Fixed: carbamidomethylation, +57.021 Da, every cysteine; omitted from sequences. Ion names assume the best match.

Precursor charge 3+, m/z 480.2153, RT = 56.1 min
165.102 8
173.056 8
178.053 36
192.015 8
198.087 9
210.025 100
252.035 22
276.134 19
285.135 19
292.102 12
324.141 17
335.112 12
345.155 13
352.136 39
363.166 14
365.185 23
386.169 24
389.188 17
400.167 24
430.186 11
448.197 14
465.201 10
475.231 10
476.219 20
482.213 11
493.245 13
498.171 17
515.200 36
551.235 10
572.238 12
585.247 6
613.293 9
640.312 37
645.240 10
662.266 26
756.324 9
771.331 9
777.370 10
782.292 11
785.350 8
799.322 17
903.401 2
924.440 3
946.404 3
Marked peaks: 276.134 is internal FQ, 285.135 is internal FH, 324.141 is a3, 335.112 is b3-NH3, 345.155 is internal FQS-H2O, 352.136 is b3, 363.166 is internal FQS, 365.185 is y3, 389.188 is y6^2, 400.167 is b6^2, 448.197 is internal HYF, 475.231 is y4-H2O, 476.219 is y4-NH3, 493.245 is y4, 498.171 is b4-NH3, 515.200 is b4, 572.238 is b9-H2O^2, 640.312 is y5, 645.240 is b5-NH3, 662.266 is b5, 771.331 is a6, 777.370 is y6, 782.292 is b6-NH3, 799.322 is b6, 924.440 is y7, 946.404 is b7
Best match: [+43.0058]-GNHYFHFQSMK (0.85)
Modifications: carbamylation on the N-terminus | Chemical formula: C65H87N19O17S | Calculated monoisotopic mass: 1437.6248 Da | Precursor error: -0.5 ppm | Intensity explained: 59% | Bond coverage: 6 of 10 | From protein: Hemopexin (hpxa, A0A1S3PQV6) | Residues: 415-425 | Protein's organism: Salmo salar | Residues the ladder does not order: G1-H3, S9-K11

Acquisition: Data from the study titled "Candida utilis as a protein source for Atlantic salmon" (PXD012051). Organism of origin: Salmo salar. The sample: material: blood plasma. Enzyme used for proteolysis: trypsin. For these measurements the instrument was Q Exactive.